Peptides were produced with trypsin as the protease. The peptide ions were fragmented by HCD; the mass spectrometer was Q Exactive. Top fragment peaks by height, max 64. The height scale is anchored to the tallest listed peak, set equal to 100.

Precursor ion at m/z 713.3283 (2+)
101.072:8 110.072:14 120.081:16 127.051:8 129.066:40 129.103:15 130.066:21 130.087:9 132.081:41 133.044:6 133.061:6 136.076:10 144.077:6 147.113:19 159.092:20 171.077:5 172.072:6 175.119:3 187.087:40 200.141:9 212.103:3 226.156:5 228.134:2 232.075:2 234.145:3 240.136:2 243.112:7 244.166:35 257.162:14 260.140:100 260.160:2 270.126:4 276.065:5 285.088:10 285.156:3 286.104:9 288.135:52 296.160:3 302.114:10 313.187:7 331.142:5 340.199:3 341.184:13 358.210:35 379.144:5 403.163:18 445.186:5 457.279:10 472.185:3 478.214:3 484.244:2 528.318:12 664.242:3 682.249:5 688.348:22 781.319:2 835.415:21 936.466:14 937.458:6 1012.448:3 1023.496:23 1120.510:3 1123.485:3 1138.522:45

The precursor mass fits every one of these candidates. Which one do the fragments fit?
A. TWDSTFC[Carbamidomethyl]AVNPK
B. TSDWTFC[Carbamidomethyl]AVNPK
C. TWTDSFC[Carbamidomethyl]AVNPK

Which one? A, TWDSTFC[Carbamidomethyl]AVNPK.

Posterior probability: 99%
Matched peaks: 120.081 is imm(F), 129.103 is y(1)-H2O, 130.087 is y(1)-NH3, 133.044 is imm(C(cam)), 147.113 is y(1), 159.092 is imm(W), 212.103 is internal-NP, 226.156 is y(2)-H2O, 232.075 is internal-C[Carbamidomethyl]A, 244.166 is y(2), 260.140 is a(2), 270.126 is b(2)-H2O, 285.156 is internal-AVN, 288.135 is b(2), 302.114 is internal-WD, 331.142 is internal-C[Carbamidomethyl]AV, 340.199 is y(3)-H2O, 341.184 is y(3)-NH3, 358.210 is y(3), 379.144 is internal-FC[Carbamidomethyl]A, 403.163 is b(3), 445.186 is internal-C[Carbamidomethyl]AVN, 457.279 is y(4), 472.185 is b(4)-H2O, 478.214 is internal-FC[Carbamidomethyl]AV, 528.318 is y(5), 688.348 is y(6), 835.415 is y(7), 936.466 is y(8), 1023.496 is y(9), 1120.510 is y(10)-H2O, 1138.522 is y(10)